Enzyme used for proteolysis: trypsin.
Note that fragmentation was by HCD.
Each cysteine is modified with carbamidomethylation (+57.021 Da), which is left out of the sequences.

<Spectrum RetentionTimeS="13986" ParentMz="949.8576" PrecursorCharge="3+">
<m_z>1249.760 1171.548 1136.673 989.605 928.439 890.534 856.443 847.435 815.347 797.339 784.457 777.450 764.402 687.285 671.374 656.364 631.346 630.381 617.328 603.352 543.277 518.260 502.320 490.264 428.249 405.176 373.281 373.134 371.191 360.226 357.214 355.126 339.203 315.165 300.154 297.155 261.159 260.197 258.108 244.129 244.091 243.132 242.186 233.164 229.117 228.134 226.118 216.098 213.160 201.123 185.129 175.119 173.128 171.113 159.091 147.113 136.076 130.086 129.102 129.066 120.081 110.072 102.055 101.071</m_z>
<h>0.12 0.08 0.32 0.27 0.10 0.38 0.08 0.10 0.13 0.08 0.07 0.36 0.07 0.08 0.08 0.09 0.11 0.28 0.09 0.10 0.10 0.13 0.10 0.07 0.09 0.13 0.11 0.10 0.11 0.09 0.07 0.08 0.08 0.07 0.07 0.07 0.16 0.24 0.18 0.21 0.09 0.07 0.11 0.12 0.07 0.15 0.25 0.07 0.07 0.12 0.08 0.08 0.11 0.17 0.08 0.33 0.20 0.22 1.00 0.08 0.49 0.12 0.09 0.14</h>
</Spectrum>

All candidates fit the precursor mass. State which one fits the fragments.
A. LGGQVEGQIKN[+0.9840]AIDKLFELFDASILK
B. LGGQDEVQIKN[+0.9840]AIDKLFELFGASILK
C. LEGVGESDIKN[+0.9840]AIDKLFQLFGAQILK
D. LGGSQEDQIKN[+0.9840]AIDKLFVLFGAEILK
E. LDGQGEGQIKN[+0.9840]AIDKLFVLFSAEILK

Option D: LGGSQEDQIKN[+0.9840]AIDKLFVLFGAEILK.

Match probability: 98%
Peak annotations: 147.113 y1, 260.197 y2, 373.281 y3, 502.320 y4, 630.381 y6, 777.450 y7, 890.534 y8, 989.605 y9, 1136.673 y10, 1249.760 y11, 171.113 b2, 228.134 b3, 315.165 b4, 687.285 b7, 815.347 b8, 928.439 b9, 1171.548 b11, 856.443 b16(2+), 129.102 y1-H2O, 130.086 y1-NH3, 242.186 y2-H2O, 297.155 b4-H2O, 797.339 b8-H2O, 847.435 b16-H2O(2+), 129.066 int GA, 185.129 int AI, 201.123 int ID-CO, 213.160 int VL, 216.098 int SQ, 229.117 int ID, 233.164 int LF-CO, 243.132 int EI, 244.091 int DQ, 244.129 int KN[+0.9840], 258.108 int QE, 261.159 int LF, 300.154 int N[+0.9840]AI, 355.126 int QED-H2O, 357.214 int IKN[+0.9840], 360.226 int LFV, 371.191 int GAEI, 373.134 int QED, 405.176 int FGAE, 428.249 int IKN[+0.9840]A, 101.071 immonium Q, 102.055 immonium E, 120.081 immonium F